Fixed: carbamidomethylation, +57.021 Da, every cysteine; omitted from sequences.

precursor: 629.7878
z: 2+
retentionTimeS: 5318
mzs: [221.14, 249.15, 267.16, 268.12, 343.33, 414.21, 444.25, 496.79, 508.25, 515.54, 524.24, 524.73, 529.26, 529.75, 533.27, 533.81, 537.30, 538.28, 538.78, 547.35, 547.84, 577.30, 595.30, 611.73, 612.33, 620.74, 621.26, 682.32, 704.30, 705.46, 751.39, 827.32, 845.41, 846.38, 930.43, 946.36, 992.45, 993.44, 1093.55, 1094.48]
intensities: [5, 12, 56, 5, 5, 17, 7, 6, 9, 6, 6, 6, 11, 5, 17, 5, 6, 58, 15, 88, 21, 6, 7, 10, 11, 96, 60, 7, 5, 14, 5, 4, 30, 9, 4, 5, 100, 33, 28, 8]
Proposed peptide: IGHAESSYFTF
Conf.: near certain, 99%
PTMs: none
Molecular formula: C59H79N13O18
Monoisotopic mass: 1257.5666 Da
Bond coverage: 6 of 10
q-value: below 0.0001
From protein: Nitrate reductase (AB1Y20_022761, A0AB34JHZ0)
Protein's organism: Prymnesium parvum
Order taken from the database: I1-E5
Assignments: y2-H2O = 249.15, y2 = 267.16, y3 = 414.21, b9++ = 496.79, b5 = 508.25, b10++ = 547.35, b6 = 595.30, prec-H2O++ = 620.74, b7 = 682.32, y6 = 751.39, b8-H2O = 827.32, b8 = 845.41, b8 isotope = 846.38, b9 = 992.45, b9 isotope = 993.44, b10 = 1093.55, b10 isotope = 1094.48

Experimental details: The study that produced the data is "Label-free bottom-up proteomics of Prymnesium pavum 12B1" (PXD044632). The sample material stems from Prymnesium parvum. Sample conditions: strain: 12B1; material: lyophilized cell pellet; extract: tryptic peptides (urea/SDS lysate). The peptides result from digestion with trypsin. Tandem mass spectra were obtained on Orbitrap Fusion by means of CID fragmentation. The fragment scans are low resolution (about ±0.5 m/z).